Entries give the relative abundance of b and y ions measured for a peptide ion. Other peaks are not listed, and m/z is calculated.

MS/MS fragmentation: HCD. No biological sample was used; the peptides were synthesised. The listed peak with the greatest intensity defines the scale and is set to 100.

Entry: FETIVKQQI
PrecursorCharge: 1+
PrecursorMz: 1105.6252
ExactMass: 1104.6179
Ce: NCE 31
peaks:
378.166 100 (b(3))
516.314 75 (y(4))
846.472 66 (b(7))
491.250 46 (b(4))
277.118 44 (b(2))
615.382 38 (y(5))
590.318 27 (b(5))
974.531 26 (b(8))
388.219 18 (y(3))

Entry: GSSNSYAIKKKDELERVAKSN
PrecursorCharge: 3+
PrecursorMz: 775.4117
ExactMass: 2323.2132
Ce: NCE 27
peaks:
865.002 100 (y(15) 2+)
946.534 75 (y(16) 2+)
772.941 71 (y(13) 2+)
1053.071 69 (b(19) 2+)
990.050 65 (y(17) 2+)
523.285 53 (y(9) 2+)
220.093 45 (y(2))
708.894 35 (y(12) 2+)
829.483 35 (y(14) 2+)
644.846 31 (y(11) 2+)
1047.071 29 (y(18) 2+)
1090.587 27 (y(19) 2+)
582.822 24 (b(11) 2+)
761.399 24 (b(14) 2+)
989.024 24 (b(18) 2+)
133.061 20 (y(1))
640.336 20 (b(12) 2+)
1279.664 16 (b(12))
348.188 15 (y(3))
433.168 15 (b(5))
458.764 13 (y(8) 2+)
1045.564 13 (y(9))
1160.591 13 (y(10))
145.061 11 (b(2))
337.701 11 (y(6) 2+)
780.352 9 (b(8))
953.505 9 (b(17) 2+)
346.136 7 (b(4))
674.394 7 (y(6))
803.437 7 (y(7))
825.920 7 (b(15) 2+)
1036.542 7 (b(10))
419.225 5 (y(4))
667.268 5 (b(7))
704.857 5 (b(13) 2+)

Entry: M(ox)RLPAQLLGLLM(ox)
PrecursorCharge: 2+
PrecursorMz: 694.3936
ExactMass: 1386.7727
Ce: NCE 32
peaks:
279.137 100 (y(2))
166.053 81 (y(1))
996.566 65 (b(9))
1109.650 55 (b(10))
498.787 52 (b(9) 2+)
413.734 39 (b(7) 2+)
939.544 36 (b(8))
826.460 33 (b(7))
713.376 28 (b(6))
1222.734 21 (b(11))
470.276 16 (b(8) 2+)
449.243 15 (y(4))
357.192 12 (b(6) 2+)
417.228 10 (b(3))
562.327 8 (y(5))
392.221 7 (y(3))
555.329 7 (b(10) 2+)
585.318 6 (b(5))
304.144 5 (b(2))
675.411 3 (y(6))
971.559 2 (y(9))

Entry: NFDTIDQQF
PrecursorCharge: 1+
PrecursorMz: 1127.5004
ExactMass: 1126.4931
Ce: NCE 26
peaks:
478.193 100 (b(4))
962.421 82 (b(8))
834.363 57 (b(7))
706.304 56 (b(6))
591.277 46 (b(5))
294.145 32 (y(2))
262.119 31 (b(2))
537.230 30 (y(4))
422.203 23 (y(3))
650.314 19 (y(5))
377.146 16 (b(3))
751.362 14 (y(6))
166.086 8 (y(1))

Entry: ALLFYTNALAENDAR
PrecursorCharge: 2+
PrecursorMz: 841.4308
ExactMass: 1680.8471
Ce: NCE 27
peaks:
1074.517 100 (y(10))
1237.581 92 (y(11))
675.306 64 (y(6))
298.213 63 (b(3))
788.390 57 (y(7))
1384.649 50 (y(12))
973.470 49 (y(9))
185.128 39 (b(2))
859.427 33 (y(8))
604.269 24 (y(5))
246.156 22 (y(2))
445.281 19 (b(4))
475.226 14 (y(4))
1497.733 12 (y(13))
894.472 11 (b(8))
175.119 7 (y(1))
692.828 7 (y(12) 2+)
608.344 6 (b(5))
709.392 5 (b(6))
619.294 3 (y(11) 2+)
1007.556 3 (b(9))
361.183 2 (y(3))

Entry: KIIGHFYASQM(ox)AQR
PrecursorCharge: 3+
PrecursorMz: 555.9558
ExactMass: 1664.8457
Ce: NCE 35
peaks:
175.119 100 (y(1))
549.351 75 (b(5))
807.378 56 (y(7))
736.341 53 (y(6))
374.215 47 (y(3))
970.441 41 (y(8))
521.250 34 (y(4))
649.309 25 (y(5))
696.419 22 (b(6))
275.179 19 (b(5) 2+)
348.713 19 (b(6) 2+)
627.788 19 (y(10) 2+)
712.841 19 (y(12) 2+)
769.383 19 (y(13) 2+)
1117.510 19 (y(9))
303.178 16 (y(2))
656.299 16 (y(11) 2+)
430.245 12 (b(7) 2+)
242.186 9 (b(2))
465.763 9 (b(8) 2+)
746.374 9 (b(13) 2+)
930.520 9 (b(8))
1017.552 9 (b(9))
412.292 6 (b(4))

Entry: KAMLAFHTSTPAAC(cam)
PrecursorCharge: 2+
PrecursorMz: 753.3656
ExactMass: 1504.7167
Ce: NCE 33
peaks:
179.048 100 (y(1))
250.086 45 (y(2))
418.175 39 (y(4))
1088.556 9 (b(10))
799.428 8 (b(7))
628.826 7 (b(12) 2+)
200.139 6 (b(2))
321.123 6 (y(3))
515.301 6 (b(5))
662.369 6 (b(6))
450.742 5 (b(8) 2+)
544.781 5 (b(10) 2+)
331.180 4 (b(3))
444.264 4 (b(4))
519.223 4 (y(5))
900.476 4 (b(8))
844.362 3 (y(8))
987.508 3 (b(9))
400.218 2 (b(7) 2+)
494.258 2 (b(9) 2+)
593.308 2 (b(11) 2+)
664.345 2 (b(13) 2+)
1062.467 2 (y(10))
1256.646 2 (b(12))
1327.683 2 (b(13))
991.430 1 (y(9))
1175.551 1 (y(11))

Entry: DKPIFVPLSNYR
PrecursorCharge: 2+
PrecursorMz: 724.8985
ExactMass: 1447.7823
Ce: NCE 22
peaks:
603.338 100 (y(10) 2+)
749.394 73 (y(6))
1205.668 34 (y(10))
700.403 31 (b(6))
244.129 25 (b(2))
667.385 23 (y(11) 2+)
995.531 23 (y(8))
848.462 17 (y(7))
601.334 10 (b(5))
454.266 9 (b(4))
1108.615 4 (y(9))
341.182 2 (b(3))
539.257 1 (y(4))

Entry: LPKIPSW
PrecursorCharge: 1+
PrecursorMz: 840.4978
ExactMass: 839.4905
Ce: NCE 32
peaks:
452.323 100 (b(4))
339.239 56 (b(3))
389.182 29 (y(3))
211.144 9 (b(2))
292.129 8 (y(2))
502.266 7 (y(4))
727.414 4 (y(6))
205.097 3 (y(1))
549.376 2 (b(5))

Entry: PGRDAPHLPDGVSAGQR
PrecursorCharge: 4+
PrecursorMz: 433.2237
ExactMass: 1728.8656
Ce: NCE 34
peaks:
360.199 100 (y(3))
518.268 95 (y(5))
366.183 93 (b(7) 2+)
422.725 59 (b(8) 2+)
431.236 55 (y(4))
557.275 54 (b(11) 2+)
844.442 49 (b(8))
731.358 33 (b(7))
175.119 29 (y(1))
519.259 24 (b(16) 3+)
528.765 17 (b(10) 2+)
497.247 8 (b(5))
303.178 7 (y(2))
426.210 7 (b(4))
500.265 6 (y(10) 2+)
594.299 6 (b(6))
606.810 6 (b(12) 2+)
259.638 5 (y(5) 2+)
297.653 5 (b(6) 2+)
216.122 4 (y(4) 2+)
249.127 3 (b(5) 2+)
352.846 3 (b(10) 3+)
650.326 3 (b(13) 2+)
155.081 2 (b(2))
311.183 2 (b(3))
371.853 2 (b(11) 3+)
471.251 2 (b(9) 2+)
617.320 1 (y(12) 2+)